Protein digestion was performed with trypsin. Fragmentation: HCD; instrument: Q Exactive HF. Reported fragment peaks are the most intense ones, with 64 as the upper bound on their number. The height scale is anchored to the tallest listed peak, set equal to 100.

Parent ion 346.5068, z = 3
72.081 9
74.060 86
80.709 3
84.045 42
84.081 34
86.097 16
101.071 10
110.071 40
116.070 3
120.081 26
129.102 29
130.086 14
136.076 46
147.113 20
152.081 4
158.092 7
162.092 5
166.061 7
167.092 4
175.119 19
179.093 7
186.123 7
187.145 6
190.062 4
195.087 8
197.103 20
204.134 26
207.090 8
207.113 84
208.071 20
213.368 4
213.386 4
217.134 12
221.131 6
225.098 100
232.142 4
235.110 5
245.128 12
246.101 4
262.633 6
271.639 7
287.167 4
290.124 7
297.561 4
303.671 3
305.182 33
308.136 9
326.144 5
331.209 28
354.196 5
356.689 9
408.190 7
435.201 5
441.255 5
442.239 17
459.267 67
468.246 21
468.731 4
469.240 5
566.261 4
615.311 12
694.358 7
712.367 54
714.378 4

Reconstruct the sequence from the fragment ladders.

A precursor at m/z 346.5068 with charge 3+ means a neutral mass of 1036.499 Da.

The y ions, taken from the C-terminus, build up from water plus a proton (19.018):
y1 147.113: +128.095 = K
y2 204.134: +57.021 = G
y3 305.182: +101.048 = T
y4 468.246: +163.064 = Y
y5 615.311: +147.065 = F
y6 712.367: +97.056 = P
The last y ion falls 325.14 short of MH+, which corresponds to a stretch that the mass alone does not identify

What the steps support is (325.14 Da)PFYTGK; they leave the rest open.

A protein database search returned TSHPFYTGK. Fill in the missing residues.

The gap of 325.14 is TSH, calculated 325.139.
Whole peptide: calculated 1036.498 Da, measured 1036.499.

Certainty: 99%
Labelled peaks: [(147.113, "y1 +K"), (74.060, "y1++"), (204.134, "y2 +G"), (305.182, "y3 +T"), (468.246, "y4 +Y"), (615.311, "y5 +F"), (712.367, "y6 +P"), (356.689, "y6++"), (468.731, "y8++ +SH"), (326.144, "b3 +TSH"), (129.102, "y1-H2O"), (130.086, "y1-NH3"), (186.123, "y2-H2O"), (287.167, "y3-H2O"), (694.358, "y6-H2O"), (308.136, "b3-H2O"), (408.190, "int PFY"), (566.261, "int PFYTG"), (84.081, "Imm-K-NH3"), (110.071, "Imm-H"), (120.081, "Imm-F"), (136.076, "Imm-Y")]